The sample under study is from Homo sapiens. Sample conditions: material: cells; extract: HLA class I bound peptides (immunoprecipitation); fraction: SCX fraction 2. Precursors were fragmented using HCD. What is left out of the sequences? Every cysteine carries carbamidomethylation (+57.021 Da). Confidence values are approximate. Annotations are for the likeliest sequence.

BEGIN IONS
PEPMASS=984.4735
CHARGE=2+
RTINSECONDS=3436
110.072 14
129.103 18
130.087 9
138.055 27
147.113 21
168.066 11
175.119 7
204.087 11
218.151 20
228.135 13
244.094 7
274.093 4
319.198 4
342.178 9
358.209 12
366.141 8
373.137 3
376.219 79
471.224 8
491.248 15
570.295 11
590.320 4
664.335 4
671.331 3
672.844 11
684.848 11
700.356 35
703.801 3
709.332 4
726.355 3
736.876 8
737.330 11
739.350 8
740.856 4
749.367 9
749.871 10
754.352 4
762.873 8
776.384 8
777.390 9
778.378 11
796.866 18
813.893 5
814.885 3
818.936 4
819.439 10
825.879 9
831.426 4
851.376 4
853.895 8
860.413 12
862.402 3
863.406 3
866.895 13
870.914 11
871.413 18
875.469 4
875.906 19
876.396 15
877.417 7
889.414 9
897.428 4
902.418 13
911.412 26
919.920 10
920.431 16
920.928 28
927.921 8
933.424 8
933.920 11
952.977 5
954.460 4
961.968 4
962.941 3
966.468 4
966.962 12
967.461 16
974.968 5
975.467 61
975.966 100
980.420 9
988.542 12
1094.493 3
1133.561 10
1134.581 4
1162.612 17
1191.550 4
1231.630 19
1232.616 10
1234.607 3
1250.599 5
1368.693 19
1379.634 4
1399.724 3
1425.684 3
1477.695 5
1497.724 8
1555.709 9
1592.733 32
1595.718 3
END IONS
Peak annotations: 147.113 is y1+ +K; 218.151 is y2+ +A; 319.198 is y3+ +T; 376.219 is y4+ +G; 491.248 is y5+ +D; 590.320 is y6+ +V; 875.469 is y8+ +RE; 988.542 is y9+ +L; 1231.630 is y11+ +NE; 1368.693 is y12+ +H; 684.848 is y12++; 1497.724 is y13+ +E; 749.367 is y13++; 813.893 is y14++ +E; 870.914 is y15++ +N; 927.921 is y16++ +N; 228.135 is b2+ +LN; 342.178 is b3+ +N; 471.224 is b4+ +E; 737.330 is b6+ +EH; 851.376 is b7+ +N; 980.420 is b8+ +E; 1477.695 is b12+; 739.350 is b12++; 1592.733 is b13+ +D; 796.866 is b13++; 875.906 is b15++ +GT; 911.412 is b16++ +A; 129.103 is y1-H2O+; 130.087 is y1-NH3+; 358.209 is y4-H2O+; 740.856 is y13-NH3++; 862.402 is y15-NH3++; 866.895 is b15-H2O++; 902.418 is b16-H2O++; 709.332 is a6+; 975.467 is p-H2O++; 975.966 is p-NH3++; 244.094 is NE internal; 373.137 is NEE internal; 110.072 is imm H; 749.871 is y13++ isotope; 871.413 is y15++ isotope
Sequence: LNNEEHNELREVDGTAK (99%)
Mods: none | Formula: C80H130N26O32 | Share of listed intensity explained: 59% | Species: Homo sapiens | Observed mass: 1966.932 Da | Order not shown by the fragments: R10-E11